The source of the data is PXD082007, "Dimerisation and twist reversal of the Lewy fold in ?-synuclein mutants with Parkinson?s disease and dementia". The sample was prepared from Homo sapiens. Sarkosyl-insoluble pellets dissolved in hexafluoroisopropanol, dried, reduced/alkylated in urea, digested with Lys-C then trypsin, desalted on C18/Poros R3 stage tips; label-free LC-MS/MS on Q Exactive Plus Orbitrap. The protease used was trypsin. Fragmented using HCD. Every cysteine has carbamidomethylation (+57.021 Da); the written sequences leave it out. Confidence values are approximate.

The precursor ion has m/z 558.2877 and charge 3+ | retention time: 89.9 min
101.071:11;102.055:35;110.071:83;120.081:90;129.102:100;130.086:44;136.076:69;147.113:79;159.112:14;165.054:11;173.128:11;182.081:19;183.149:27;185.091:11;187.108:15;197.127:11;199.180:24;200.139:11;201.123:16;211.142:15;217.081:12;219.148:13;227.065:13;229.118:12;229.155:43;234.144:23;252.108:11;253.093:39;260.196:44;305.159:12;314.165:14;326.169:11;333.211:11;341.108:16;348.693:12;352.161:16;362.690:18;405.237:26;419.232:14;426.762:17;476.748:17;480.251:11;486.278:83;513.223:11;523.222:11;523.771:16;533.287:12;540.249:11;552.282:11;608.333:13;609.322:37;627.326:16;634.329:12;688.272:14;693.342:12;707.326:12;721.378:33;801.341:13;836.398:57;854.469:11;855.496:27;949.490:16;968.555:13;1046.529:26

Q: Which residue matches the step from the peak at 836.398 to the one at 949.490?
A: The observed gap, 113.092, agrees with the residue mass of leucine or isoleucine (L/I), 113.084.

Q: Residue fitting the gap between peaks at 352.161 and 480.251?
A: The two peaks differ by 128.090; this matches lysine (K), residue mass 128.095.

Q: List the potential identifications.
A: HDVKFPLDSTGSELK
Conf.: 0.99

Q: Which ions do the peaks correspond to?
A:
mz,ion
102.055,E immonium
110.071,H immonium
120.081,F immonium
129.102,y1-H2O
130.086,y1-NH3
147.113,y1
183.149,PL-CO internal
201.123,LD-CO internal
211.142,PL internal
217.081,SE internal
229.118,LD internal
253.093,b2
260.196,y2
305.159,b5-H2O++
314.165,b5++
326.169,PLD internal
352.161,b3
362.690,b6++
419.232,b7++
476.748,b8++
480.251,b4
523.771,y10++
533.287,y5
552.282,parent-H2O+++
609.322,b5-H2O
627.326,b5
634.329,y6
707.326,b13++
721.378,y7
836.398,y8
949.490,y9
1046.529,y10

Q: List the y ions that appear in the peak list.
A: y1, y2, y5, y6, y7, y8, y9 and y10.